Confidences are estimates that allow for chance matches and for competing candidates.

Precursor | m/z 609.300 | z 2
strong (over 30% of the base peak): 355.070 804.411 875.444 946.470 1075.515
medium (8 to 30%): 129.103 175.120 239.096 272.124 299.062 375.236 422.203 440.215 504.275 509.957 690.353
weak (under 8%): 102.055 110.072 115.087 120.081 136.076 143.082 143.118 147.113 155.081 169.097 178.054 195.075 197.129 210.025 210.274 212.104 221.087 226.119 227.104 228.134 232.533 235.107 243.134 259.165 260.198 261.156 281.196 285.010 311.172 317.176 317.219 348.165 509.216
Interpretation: AAEAANWESLR (99%)
Chemical formula: C52H80N16O18
Calculated monoisotopic mass: 1216.5836 Da
Explained intensity: 61%
Bonds covered: 8 of 10
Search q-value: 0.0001
Organism: Chlamydomonas reinhardtii
Order not fixed by the main ion series: S9-L10
Annotated peaks:
875.444  y7
946.470  y8
804.411  y6
1075.515  y9
690.353  y5
504.275  y4
375.236  y3
175.120  y1
272.124  b3
143.082  b2
115.087  a2
102.055  immonium E

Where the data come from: Derived from Chlamydomonas reinhardtii. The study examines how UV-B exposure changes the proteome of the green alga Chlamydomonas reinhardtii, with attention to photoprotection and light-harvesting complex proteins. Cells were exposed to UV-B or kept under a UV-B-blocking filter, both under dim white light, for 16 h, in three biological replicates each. Recorded for this sample: material: cells, membrane-enriched pellet; treatment: control (UV-B blocked); time: 16 h; medium: High Salt Medium. Proteolysis was carried out with trypsin. Recorded on Q Exactive HF.